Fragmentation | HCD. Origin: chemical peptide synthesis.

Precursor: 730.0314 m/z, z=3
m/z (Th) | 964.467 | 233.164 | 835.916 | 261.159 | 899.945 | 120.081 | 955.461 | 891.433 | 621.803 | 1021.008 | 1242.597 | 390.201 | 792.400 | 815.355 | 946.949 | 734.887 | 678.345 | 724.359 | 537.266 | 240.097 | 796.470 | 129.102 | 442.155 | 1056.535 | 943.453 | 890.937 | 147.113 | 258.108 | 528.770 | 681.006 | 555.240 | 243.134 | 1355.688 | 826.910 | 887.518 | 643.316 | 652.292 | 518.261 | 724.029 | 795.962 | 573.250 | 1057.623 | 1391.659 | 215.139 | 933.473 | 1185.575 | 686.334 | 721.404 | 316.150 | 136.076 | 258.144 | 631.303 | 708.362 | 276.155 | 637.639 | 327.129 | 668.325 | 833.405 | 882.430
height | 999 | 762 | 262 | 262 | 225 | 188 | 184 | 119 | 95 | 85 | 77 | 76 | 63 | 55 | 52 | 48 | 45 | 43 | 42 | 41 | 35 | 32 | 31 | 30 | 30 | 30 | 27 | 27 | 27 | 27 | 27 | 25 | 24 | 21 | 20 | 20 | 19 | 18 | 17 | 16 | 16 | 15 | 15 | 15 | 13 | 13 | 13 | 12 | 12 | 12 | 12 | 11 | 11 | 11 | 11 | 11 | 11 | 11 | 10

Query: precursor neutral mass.
2187.072 Da, the result of (m/z minus 1.00728) times 3.

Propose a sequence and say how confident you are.
FIEQSDLLGELKYDFNEK
Confidence in the match: 99%

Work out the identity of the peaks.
[(120.081, "imm F"), (129.102, "y1-H2O"), (136.076, "imm Y"), (147.113, "y1"), (215.139, "IE-CO internal"), (233.164, "a2"), (240.097, "EQ-H2O internal"), (243.134, "IE internal"), (258.108, "EQ internal"), (258.144, "y2-H2O"), (261.159, "b2"), (276.155, "y2"), (316.150, "SDL internal"), (390.201, "b3"), (518.261, "b4"), (528.770, "y8++"), (537.266, "y4"), (621.803, "y10++"), (643.316, "y16+++"), (652.292, "y5"), (678.345, "y11++"), (681.006, "y17+++"), (724.029, "p-H2O+++"), (724.359, "p-NH3+++"), (734.887, "y12++"), (792.400, "y13++"), (815.355, "y6"), (826.910, "y14-H2O++"), (833.405, "b7"), (835.916, "y14++"), (890.937, "b15-H2O++"), (891.433, "b15-NH3++"), (899.945, "b15++"), (943.453, "y7"), (955.461, "y16-H2O++"), (964.467, "y16++"), (1021.008, "y17++"), (1056.535, "y8"), (1185.575, "y9"), (1242.597, "y10"), (1355.688, "y11")]